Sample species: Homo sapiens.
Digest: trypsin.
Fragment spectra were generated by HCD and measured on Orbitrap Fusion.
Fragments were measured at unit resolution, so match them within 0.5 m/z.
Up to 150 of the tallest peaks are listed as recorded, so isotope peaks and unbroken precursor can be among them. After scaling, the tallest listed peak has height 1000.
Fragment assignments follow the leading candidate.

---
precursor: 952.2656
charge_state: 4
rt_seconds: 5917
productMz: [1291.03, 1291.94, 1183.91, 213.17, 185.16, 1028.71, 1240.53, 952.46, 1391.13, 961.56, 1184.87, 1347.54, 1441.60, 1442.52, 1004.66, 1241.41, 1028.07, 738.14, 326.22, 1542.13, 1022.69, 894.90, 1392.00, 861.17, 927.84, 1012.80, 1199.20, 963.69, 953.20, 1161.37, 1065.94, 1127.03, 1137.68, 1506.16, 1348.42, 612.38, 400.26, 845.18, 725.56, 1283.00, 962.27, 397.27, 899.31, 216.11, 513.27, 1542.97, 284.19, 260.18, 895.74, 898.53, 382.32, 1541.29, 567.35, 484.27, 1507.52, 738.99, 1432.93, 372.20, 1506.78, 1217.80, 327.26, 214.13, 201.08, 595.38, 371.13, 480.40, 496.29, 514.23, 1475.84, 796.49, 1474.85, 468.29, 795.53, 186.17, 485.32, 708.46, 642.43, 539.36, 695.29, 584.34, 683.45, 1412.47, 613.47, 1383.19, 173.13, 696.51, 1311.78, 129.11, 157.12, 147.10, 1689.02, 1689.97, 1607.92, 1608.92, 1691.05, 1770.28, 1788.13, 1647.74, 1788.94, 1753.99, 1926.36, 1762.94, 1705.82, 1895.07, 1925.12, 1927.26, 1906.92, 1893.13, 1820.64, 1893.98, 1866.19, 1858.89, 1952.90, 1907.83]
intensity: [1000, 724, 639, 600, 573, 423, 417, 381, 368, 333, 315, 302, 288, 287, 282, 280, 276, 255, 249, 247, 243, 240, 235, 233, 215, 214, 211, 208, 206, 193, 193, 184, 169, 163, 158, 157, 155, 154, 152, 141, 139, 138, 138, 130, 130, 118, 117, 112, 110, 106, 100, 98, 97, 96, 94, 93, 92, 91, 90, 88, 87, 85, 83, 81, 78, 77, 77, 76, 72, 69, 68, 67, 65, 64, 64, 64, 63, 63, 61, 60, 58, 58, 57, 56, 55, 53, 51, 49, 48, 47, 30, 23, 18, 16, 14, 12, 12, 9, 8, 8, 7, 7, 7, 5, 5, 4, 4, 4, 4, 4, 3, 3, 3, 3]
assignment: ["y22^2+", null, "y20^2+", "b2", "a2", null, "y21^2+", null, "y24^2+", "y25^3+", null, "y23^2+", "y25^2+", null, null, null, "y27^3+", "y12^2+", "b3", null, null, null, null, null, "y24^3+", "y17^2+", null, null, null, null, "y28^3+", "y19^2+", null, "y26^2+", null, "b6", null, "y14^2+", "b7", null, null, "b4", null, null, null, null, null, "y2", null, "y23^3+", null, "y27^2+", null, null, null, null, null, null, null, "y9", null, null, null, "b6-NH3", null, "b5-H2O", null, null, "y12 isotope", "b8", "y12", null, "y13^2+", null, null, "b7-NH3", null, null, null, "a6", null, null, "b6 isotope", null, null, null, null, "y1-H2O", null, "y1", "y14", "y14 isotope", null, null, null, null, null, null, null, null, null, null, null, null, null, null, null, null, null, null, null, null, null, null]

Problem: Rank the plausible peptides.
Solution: IVLATNIAETSITINDIVHVVDSGLHKEERYDLK
Match confidence: firm

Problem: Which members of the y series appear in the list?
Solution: y1, y2, y9, y12, y13, y14, y17, y19, y20, y21, y22, y23, y24, y25, y26, y27 and y28.

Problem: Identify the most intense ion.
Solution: m/z 1291.03: y22^2+, the last 22 residues (TINDIVHVVDSGLHKEERYDLK), charge 2+.